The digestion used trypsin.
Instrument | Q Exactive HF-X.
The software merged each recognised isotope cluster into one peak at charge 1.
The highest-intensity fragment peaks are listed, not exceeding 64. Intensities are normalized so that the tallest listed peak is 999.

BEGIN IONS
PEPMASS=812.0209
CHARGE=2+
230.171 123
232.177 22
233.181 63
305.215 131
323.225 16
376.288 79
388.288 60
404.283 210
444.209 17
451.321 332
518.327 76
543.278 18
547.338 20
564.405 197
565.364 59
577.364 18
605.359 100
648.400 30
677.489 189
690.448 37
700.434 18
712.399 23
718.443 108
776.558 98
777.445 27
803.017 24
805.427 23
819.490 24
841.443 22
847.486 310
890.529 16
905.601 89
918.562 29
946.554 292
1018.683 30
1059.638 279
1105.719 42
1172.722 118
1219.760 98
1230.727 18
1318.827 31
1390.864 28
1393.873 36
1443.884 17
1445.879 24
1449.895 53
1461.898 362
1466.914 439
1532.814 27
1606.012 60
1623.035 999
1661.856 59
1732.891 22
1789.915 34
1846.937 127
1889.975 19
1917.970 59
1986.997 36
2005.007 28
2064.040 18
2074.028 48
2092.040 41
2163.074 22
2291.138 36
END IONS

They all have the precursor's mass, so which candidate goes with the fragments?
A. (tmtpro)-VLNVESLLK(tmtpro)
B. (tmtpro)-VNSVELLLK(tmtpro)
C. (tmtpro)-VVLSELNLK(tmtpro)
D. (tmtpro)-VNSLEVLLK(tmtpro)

(tmtpro)-VNSLEVLLK(tmtpro), choice D.

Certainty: very strong, 99%
Peak assignments: {"whole tag": 305.215, "a1": 376.288, "b1": 404.283, "NSLE internal": 444.209, "y1": 451.321, "b2": 518.327, "y2": 564.405, "a3": 577.364, "b3": 605.359, "y3": 677.489, "a4": 690.448, "b4-18": 700.434, "b4": 718.443, "y4": 776.558, "parent-18^2": 803.017, "a5": 819.490, "b5": 847.486, "y5": 905.601, "a6": 918.562, "b6": 946.554, "y6": 1018.683, "b7": 1059.638, "y7": 1105.719, "b8": 1172.722, "y8": 1219.760, "parent": 1623.035}